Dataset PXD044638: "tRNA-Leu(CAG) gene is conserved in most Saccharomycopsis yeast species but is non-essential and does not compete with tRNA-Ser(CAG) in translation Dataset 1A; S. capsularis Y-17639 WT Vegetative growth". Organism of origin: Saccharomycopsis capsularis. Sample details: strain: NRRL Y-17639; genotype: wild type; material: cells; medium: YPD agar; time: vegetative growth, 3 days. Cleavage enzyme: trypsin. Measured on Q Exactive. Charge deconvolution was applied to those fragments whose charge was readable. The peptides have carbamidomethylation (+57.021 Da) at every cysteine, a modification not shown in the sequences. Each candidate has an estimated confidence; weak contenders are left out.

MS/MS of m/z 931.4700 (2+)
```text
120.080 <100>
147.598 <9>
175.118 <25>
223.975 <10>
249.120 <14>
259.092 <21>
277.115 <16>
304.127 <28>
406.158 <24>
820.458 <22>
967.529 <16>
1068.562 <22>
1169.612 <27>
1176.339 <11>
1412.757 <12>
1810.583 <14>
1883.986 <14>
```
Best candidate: SSFEELTTFYQQILR, probability 0.90
Error: -0.2 ppm | Cleavages seen: 5 of 14 | Measured neutral mass: 1860.925 Da
Explained peaks:
```text
120.080 <100> F immonium
147.598 <9> ?
175.118 <25> y(1)
223.975 <10> ?
249.120 <14> int. TF
259.092 <21> ?
277.115 <16> int. FE
304.127 <28> b(3)-H2O
406.158 <24> int. FEE
820.458 <22> y(6)
967.529 <16> y(7)
1068.562 <22> y(8)
1169.612 <27> y(9)
1176.339 <11> ?
1412.757 <12> ?
1810.583 <14> ?
1883.986 <14> ?
```